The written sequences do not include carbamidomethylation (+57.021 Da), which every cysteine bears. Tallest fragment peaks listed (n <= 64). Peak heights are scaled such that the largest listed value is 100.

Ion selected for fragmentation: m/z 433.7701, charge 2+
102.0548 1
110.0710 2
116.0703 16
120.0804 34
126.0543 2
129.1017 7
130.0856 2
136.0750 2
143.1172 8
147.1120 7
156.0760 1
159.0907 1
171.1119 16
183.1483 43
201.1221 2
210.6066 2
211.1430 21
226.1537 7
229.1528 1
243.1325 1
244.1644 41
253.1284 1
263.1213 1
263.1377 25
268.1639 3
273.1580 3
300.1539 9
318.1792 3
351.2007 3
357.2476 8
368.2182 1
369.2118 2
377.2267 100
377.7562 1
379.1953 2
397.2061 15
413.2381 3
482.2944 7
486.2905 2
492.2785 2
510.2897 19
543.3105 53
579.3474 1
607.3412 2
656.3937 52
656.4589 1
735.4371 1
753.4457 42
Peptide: IPLGELPK, 99%
Modifications: none; Error: -1.9 ppm; Matched intensity: 81%; Cleavages seen: 7 of 7; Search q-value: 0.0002; Source protein: Adhesion G protein-coupled receptor E2-like (LOC116294933, A0A6P8HTC8); Position in protein: 25-32; Neutral mass: 865.526 Da
Peak labels:
102.0548 1 immonium E
110.0710 2 unknown
116.0703 16 unknown
120.0804 34 unknown
126.0543 2 unknown
129.1017 7 y1-H2O
130.0856 2 y1-NH3
136.0750 2 unknown
143.1172 8 LG-CO internal
147.1120 7 y1
156.0760 1 unknown
159.0907 1 unknown
171.1119 16 LG internal
183.1483 43 a2
201.1221 2 unknown
210.6066 2 unknown
211.1430 21 b2
226.1537 7 y2-H2O
229.1528 1 unknown
243.1325 1 EL internal
244.1644 41 y2
253.1284 1 unknown
263.1213 1 unknown
263.1377 25 unknown
268.1639 3 PLG internal
273.1580 3 unknown
300.1539 9 LGE internal
318.1792 3 unknown
351.2007 3 unknown
357.2476 8 y3
368.2182 1 y7-H2O^2
369.2118 2 unknown
377.2267 100 y7^2
377.7562 1 unknown
379.1953 2 unknown
397.2061 15 PLGE internal
413.2381 3 LGEL internal
482.2944 7 a5
486.2905 2 y4
492.2785 2 b5-H2O
510.2897 19 b5
543.3105 53 y5
579.3474 1 unknown
607.3412 2 PLGELP internal
656.3937 52 y6
656.4589 1 unknown
735.4371 1 y7-H2O
753.4457 42 y7

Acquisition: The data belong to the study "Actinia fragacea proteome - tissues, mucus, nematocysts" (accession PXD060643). The sample was sourced from Actinia fragacea. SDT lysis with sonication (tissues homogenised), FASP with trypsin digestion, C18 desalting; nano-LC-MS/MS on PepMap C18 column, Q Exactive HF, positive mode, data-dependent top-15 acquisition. Recorded for this sample: extract: SDT buffer protein extract, trypsin digest. Protease used: trypsin. Spectra were recorded on Q Exactive HF using HCD fragmentation.